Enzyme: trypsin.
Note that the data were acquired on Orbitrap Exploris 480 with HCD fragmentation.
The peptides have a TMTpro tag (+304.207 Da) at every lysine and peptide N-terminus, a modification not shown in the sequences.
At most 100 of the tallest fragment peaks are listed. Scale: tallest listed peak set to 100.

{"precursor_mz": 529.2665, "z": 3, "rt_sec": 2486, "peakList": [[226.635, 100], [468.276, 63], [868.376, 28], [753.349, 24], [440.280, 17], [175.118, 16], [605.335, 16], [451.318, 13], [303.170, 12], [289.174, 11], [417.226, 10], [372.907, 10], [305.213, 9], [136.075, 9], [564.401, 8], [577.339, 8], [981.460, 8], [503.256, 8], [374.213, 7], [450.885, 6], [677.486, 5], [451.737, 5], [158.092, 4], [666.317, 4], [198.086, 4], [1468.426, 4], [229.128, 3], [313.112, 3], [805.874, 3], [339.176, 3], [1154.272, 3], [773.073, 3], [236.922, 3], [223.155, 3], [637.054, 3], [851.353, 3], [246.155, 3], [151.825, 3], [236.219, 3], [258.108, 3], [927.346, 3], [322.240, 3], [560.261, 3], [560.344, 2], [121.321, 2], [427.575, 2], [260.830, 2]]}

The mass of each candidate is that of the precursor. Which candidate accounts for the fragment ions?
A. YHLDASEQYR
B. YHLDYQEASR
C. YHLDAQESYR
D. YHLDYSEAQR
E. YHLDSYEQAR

YHLDSYEQAR, candidate E.

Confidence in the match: 0.99
Explained peaks: 175.118 [y_1], 246.155 [y_2], 374.213 [y_3], 503.256 [y_4], 666.317 [y_5], 753.349 [y_6], 868.376 [y_7], 981.460 [y_8], 468.276 [b_1], 605.335 [b_2], 303.170 [b_2^2+], 417.226 [b_4^2+], 158.092 [y_1-NH3], 229.128 [y_2-NH3], 851.353 [y_7-NH3], 451.737 [b_5-H2O^2+], 440.280 [a_1], 577.339 [a_2], 258.108 [EQ internal], 136.075 [immonium Y], 305.213 [tag ion]